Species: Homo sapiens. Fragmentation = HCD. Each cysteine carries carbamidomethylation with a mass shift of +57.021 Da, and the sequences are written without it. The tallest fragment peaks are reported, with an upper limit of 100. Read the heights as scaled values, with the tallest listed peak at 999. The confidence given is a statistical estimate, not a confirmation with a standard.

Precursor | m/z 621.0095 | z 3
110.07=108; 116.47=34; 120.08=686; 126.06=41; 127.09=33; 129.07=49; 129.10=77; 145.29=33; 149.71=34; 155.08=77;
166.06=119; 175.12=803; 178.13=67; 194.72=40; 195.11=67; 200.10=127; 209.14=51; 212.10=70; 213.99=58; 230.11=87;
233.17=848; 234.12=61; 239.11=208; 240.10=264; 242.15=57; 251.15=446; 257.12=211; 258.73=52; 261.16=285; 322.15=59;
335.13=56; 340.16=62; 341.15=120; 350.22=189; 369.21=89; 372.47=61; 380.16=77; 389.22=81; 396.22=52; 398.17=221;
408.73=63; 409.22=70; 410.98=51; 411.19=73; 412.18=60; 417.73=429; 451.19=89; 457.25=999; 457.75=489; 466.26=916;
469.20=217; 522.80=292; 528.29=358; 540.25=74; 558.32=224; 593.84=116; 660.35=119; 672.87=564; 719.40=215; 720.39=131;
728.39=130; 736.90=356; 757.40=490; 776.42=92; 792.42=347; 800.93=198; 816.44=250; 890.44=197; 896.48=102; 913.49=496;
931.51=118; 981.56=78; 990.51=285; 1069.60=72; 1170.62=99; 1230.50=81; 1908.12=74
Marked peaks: 175.12 -> y1+ +R; 369.21 -> y6++; 417.73 -> y7++ +P; 931.51 -> y8+ +P; 466.26 -> y8++; 522.80 -> y9++ +L; 558.32 -> y10++ +A; 593.84 -> y11++ +A; 672.87 -> y13++ +TG; 736.90 -> y14++ +Q; 800.93 -> y15++ +Q; 261.16 -> b2+ +FI; 389.22 -> b3+ +Q; 719.40 -> y6-H2O+; 816.44 -> y7-H2O+; 408.73 -> y7-H2O++; 409.22 -> y7-NH3++; 457.25 -> y8-H2O++; 457.75 -> y8-NH3++; 728.39 -> y14-NH3++; 792.42 -> y15-NH3++; 913.49 -> b9-NH3+; 233.17 -> a2+; 129.07 -> int(GA); 195.11 -> int(PP); 200.10 -> int(GAA); 212.10 -> int(QT-H2O); 230.11 -> int(QT); 242.15 -> int(IQ); 257.12 -> int(QQ); 660.35 -> int(PPPRPD); 120.08 -> F immonium
Possible identities:
* FIQQTGAALPPPPRPDR (prob. 0.99)
Theoretical neutral mass: 1860.0006 Da
Cleavages seen: 10 of 16
Source protein: Ras association domain-containing protein 7 (RASSF7, Q02833)
Species: Homo sapiens
Measured neutral mass: 1860.007 Da